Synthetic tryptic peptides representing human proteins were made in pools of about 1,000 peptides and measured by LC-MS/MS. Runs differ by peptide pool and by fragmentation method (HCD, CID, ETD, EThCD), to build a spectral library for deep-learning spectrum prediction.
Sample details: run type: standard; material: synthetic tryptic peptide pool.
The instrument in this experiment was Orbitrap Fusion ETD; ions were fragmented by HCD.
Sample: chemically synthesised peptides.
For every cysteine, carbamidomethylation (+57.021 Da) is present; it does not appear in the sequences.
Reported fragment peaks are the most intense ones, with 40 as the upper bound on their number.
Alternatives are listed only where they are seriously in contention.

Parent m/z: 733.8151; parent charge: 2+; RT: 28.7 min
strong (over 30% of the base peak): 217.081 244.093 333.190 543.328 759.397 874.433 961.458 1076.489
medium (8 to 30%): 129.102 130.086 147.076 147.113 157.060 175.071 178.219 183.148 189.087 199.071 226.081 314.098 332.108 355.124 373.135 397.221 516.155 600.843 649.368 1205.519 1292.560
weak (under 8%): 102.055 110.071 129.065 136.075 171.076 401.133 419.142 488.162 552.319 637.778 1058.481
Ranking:
- SSSEDSDSEPLWK, secure
PTMs: none | Calculated monoisotopic mass: 1465.6209 Da | Error: -3.6 ppm | Intensity explained: 86% | Bonds covered: 9 of 12 | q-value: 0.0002 | Measured neutral mass: 1465.616 Da | Cleavage: one end was not made by the enzyme | Order not fixed by the main ion series: S8-E9, P10-L11
Peaks accounted for:
ion	m/z
y4	543.328
y9	1076.489
y8	961.458
int(SE)	217.081
b3-18	244.093
y7	874.433
y6	759.397
y2	333.190
y11	1292.560
y1	147.113
a2	147.076
y10	1205.519
b2	175.071
int(SED)	332.108
int(SE-28)	189.087
int(SE-18)	199.071
y1-18	129.102
b4-18	373.135
b2-18	157.060
int(PLW)	397.221
int(SED-18)	314.098
y1-17	130.086
imm(E)	102.055
y11-18^2	637.778
int(SSED)	419.142
b5-18	488.162
y9-18	1058.481